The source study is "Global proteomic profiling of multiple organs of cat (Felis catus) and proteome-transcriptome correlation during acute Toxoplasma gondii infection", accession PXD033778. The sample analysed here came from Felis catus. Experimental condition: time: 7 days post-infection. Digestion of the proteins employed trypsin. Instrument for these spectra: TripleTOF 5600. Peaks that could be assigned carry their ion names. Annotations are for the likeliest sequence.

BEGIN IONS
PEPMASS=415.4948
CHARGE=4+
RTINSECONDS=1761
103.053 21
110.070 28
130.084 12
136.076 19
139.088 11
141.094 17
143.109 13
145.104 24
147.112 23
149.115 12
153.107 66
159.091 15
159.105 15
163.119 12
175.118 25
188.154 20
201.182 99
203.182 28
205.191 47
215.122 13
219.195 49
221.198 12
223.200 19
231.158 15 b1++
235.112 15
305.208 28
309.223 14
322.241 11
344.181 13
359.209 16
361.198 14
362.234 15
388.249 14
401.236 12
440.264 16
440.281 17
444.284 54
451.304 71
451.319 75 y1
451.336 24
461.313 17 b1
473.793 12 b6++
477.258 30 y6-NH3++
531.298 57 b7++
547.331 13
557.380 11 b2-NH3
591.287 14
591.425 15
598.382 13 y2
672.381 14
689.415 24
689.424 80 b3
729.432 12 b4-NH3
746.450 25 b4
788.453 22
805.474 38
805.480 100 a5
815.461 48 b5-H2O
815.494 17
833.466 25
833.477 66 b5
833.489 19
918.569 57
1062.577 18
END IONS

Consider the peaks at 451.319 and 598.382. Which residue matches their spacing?
The step is 147.063; phenylalanine (F) has residue mass 147.068 and matches it.

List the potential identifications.
- (+304.21)-RLDGSLDFK(+304.21) (firm, 99%)

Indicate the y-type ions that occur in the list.
y1 and y2.

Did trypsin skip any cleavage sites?
Missed cleavages: 1; C-terminal to R1.